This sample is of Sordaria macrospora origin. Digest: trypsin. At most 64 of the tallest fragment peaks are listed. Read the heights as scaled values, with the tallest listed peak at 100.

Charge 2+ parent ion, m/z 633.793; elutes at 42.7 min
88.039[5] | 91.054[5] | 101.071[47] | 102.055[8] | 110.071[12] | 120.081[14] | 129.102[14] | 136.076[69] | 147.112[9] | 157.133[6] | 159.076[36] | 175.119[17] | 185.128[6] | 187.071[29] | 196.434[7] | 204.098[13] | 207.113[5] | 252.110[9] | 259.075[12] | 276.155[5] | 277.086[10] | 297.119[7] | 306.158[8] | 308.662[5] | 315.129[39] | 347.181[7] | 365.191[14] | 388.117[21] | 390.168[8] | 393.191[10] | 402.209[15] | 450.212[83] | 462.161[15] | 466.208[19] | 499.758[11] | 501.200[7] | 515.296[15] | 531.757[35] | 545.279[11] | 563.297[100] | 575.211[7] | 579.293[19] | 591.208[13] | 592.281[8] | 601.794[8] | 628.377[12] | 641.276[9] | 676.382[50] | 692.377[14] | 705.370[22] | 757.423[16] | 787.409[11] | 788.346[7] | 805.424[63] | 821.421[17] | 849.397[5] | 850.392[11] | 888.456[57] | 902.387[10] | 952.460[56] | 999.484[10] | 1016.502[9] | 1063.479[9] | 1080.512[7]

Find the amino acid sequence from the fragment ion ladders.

The neutral mass of the precursor (m/z 633.793, 2+) is 1265.571 Da.

Reading the y ions from the C-terminus, with water plus a proton (19.018) as the start:
y1 175.119: +156.101 = R
y2 306.158: +131.039 = M
y3 393.191: +87.033 = S
y4 450.212: +57.021 = G
y5 563.297: +113.085 = L/I
y6 676.382: +113.085 = L/I
y7 805.424: +129.042 = E
y8 952.460: +147.036 = M(+15.99)
y9 1080.512: +128.052 = Q
From the final y ion to the full peptide (MH+): 186.07 = tentatively W, or A + D, or E + G, order unknown

b ions read from the N-terminal end; the starting point is a proton (1.007):
b ion 187.071: +186.064 = tentatively W, or A + D, or E + G, order unknown
b ion 315.129: +128.058 = Q
b ion 462.161: +147.032 = M(+15.99)
b ion 591.208: +129.047 = E

These singly charged ions give only part of the sequence: (186.064 Da)QM(ox)ELLGSMR. Each L may be isoleucine.

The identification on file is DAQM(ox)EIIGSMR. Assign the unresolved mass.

The gap of 186.064 is DA, calculated 186.064.
Its calculated mass is 1265.574 Da, and the precursor gives 1265.571.

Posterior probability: 0.99
Ion assignments: 175.119 = y1; 306.158 = y2; 393.191 = y3; 450.212 = y4; 563.297 = y5; 676.382 = y6; 805.424 = y7; 952.460 = y8; 1080.512 = y9; 187.071 = b2; 315.129 = b3; 462.161 = b4; 591.208 = b5; 545.279 = y5-H2O; 787.409 = y7-H2O; 888.456 = y8-CH4SO; 1063.479 = y9-NH3; 531.757 = y9-H2O++; 297.119 = b3-H2O; 88.039 = a1; 159.076 = a2; 601.794 = prec-CH4SO++; 259.075 = internal-M(ox)E-H2O; 277.086 = internal-M(ox)E; 390.168 = internal-M(ox)EI; 101.071 = immonium Q; 102.055 = immonium E